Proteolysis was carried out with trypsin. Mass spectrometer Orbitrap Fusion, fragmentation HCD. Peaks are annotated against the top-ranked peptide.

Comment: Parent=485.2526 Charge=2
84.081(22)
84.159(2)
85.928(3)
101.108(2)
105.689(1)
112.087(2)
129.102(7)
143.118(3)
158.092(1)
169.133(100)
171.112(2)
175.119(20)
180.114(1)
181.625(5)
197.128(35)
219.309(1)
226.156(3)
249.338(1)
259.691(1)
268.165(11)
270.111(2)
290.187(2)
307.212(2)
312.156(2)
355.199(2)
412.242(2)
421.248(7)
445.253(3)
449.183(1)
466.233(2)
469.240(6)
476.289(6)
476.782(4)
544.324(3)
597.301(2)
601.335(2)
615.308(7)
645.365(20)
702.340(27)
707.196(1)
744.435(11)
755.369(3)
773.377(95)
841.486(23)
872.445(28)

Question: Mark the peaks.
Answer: 175.119 is y1 +R, 615.308 is y5, 702.340 is y6 +S, 773.377 is y7 +A, 872.445 is y8 +V, 197.128 is b2 +PV, 268.165 is b3 +A, 355.199 is b4 +S, 158.092 is y1-NH3, 469.240 is y4-NH3, 597.301 is y5-H2O, 755.369 is y7-H2O, 466.233 is b5-H2O, 169.133 is a2, 143.118 is int VA-CO, 171.112 is int VA, 312.156 is int PVD, 112.087 is Imm-R-NH3

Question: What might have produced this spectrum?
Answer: PVASEPVDR
Posterior probability: 99%

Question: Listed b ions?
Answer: b2, b3 and b4.